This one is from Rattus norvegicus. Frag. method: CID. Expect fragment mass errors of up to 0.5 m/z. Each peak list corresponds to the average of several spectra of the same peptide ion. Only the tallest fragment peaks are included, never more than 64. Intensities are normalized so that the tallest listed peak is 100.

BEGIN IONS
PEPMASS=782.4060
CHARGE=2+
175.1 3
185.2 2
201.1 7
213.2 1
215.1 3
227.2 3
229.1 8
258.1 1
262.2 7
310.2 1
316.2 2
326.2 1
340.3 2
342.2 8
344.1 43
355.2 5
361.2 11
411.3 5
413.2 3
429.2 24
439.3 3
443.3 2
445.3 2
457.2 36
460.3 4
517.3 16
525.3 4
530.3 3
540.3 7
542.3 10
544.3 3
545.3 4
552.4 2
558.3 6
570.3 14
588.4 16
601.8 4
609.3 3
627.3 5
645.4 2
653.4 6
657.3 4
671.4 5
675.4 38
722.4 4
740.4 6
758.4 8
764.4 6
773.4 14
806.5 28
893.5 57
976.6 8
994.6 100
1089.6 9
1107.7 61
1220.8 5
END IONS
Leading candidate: LDDILTSMSAGVVSR 99%
Modified residues: none
Molecular formula: C65H114N18O24S
Calculated monoisotopic mass: 1562.7974 Da
Cleavages seen: 13 of 14
Protein match: Alkylglycerol monooxygenase (Agmo, A0JPQ8)
Organism: Rattus norvegicus
Labelled peaks:
y10	994.6
y11	1107.7
y9	893.5
b3	344.1
y7	675.4
b4	457.2
y8	806.5
a4	429.2
y6	588.4
y5	517.3
parent-H2O²⁺	773.4
b5	570.3
y3	361.2
a5	542.3
y11-H2O	1089.6
b7	758.4
b2	229.1
a2	201.1
y2	262.2
b7-H2O	740.4
b6-H2O	653.4
b6	671.4
y12	1220.8
y4	460.3
y7-H2O	657.3
y1	175.1
b4-H2O	439.3
y4-NH3	443.3
b5-H2O	552.4
a3	316.2
b3-H2O	326.2